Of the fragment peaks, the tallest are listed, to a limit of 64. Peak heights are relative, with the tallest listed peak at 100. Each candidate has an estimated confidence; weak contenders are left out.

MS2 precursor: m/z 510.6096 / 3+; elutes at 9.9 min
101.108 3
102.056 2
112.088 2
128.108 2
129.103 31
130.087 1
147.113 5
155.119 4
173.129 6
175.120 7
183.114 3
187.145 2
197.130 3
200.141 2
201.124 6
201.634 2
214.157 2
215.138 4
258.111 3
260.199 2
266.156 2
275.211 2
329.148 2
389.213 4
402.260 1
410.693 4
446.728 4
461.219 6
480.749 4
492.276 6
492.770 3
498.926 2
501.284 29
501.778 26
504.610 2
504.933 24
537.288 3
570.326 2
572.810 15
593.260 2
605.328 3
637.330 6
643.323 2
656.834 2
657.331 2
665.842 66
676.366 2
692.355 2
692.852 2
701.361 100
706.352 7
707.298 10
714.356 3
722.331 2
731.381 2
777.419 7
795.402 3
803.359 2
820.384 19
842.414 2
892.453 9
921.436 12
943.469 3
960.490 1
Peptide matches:
1. KAGEALTQAEEARR	99%
Theoretical neutral mass: 1528.7958 Da; Precursor mass error: +7.3 ppm; Matched intensity: 56%; Bond coverage: 10 of 13; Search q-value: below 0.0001; Protein match: Methyl-accepting chemotaxis protein, putative (DVU_2309, Q729P1); Protein positions: 388-401; Organism: Nitratidesulfovibrio vulgaris; Precursor neutral mass: 1528.807 Da; Order taken from the database: T7-Q8, A9-E10, A12-R13
Explained peaks:
- a1, 101.108
- E immonium, 102.056
- R-NH3 immonium, 112.088
- y1, 175.120
- b2-NH3, 183.114
- internal-LT-CO, 187.145
- internal-LT-H2O, 197.130
- b2, 200.141
- y3(2+), 201.634
- internal-LT, 215.138
- internal-AGE, 258.111
- y4(2+), 266.156
- internal-QAE, 329.148
- y3, 402.260
- y8(2+), 480.749
- precursor-H2O(3+), 504.610
- precursor-NH3(3+), 504.933
- y9(2+), 537.288
- b6, 570.326
- y10(2+), 572.810
- y11(2+), 637.330
- y5-NH3, 643.323
- y12-H2O(2+), 656.834
- y12-NH3(2+), 657.331
- y12(2+), 665.842
- y13-H2O(2+), 692.355
- y13-NH3(2+), 692.852
- y13(2+), 701.361
- y6-NH3, 714.356
- y6, 731.381
- y7-NH3, 842.414
- y8-NH3, 943.469
- y8, 960.490

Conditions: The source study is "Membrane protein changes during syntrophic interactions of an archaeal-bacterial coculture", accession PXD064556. The study's record names Nitratidesulfovibrio vulgaris str. Hildenborough and Methanococcus maripaludis S2. Experimental condition: material: whole cells; medium: CCMA medium, anaerobic, 37 °C; time: stationary phase. Digestion was done with trypsin. Data were collected with HCD fragmentation on Orbitrap Exploris 480.